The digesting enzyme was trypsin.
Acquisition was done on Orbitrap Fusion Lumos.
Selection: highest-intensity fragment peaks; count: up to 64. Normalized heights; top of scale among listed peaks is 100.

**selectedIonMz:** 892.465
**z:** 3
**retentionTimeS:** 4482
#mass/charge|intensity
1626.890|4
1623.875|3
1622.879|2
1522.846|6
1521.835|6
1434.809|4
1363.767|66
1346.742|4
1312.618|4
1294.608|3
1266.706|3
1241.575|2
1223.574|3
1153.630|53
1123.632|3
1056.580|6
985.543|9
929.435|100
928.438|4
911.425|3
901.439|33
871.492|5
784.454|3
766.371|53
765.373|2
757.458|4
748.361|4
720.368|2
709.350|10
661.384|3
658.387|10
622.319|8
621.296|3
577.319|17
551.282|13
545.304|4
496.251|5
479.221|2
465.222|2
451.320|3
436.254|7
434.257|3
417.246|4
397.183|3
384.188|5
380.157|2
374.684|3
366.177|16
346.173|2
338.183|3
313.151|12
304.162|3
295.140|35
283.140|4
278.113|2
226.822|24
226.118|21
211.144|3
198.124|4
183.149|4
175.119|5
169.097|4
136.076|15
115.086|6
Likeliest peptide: [TMTpro]-MDASGYPQSAPLPANNVLQIER, probability 99%
Monoisotopic mass: 2674.3709 Da
Matched intensity: 85%
Cleavages seen: 20 of 21
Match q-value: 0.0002
Precursor neutral mass: 2674.373 Da
Matched peaks: 929.435: b6, 1363.767: y12, 766.371: b5, 1153.630: y10, 295.140: PQS-18 internal, 901.439: a6, 226.118: PQ internal, 577.319: y10(2+), 136.076: Imm-Y, 551.282: b2, 313.151: PQS internal, 658.387: y5, 709.350: b4, 985.543: y8, 622.319: b3, 436.254: b1, 1522.846: y14 M+1, 1521.835: y14, 1056.580: y9, 871.492: y7, 496.251: PANNV internal, 175.119: y1, 384.188: PQSA internal, 757.458: y6, 545.304: y4, 1312.618: b10, 183.149: PL-28 internal, 283.140: PAN internal, 748.361: b5-18, 1434.809: y13, 198.124: PQ-28 internal, 417.246: y3, 169.097: AP internal, 1346.742: y12-17, 911.425: b6-18, 211.144: PL internal, 397.183: PANN internal, 1266.706: y11, 1223.574: b9-18, 1294.608: b10-18, 304.162: y2, 1241.575: b9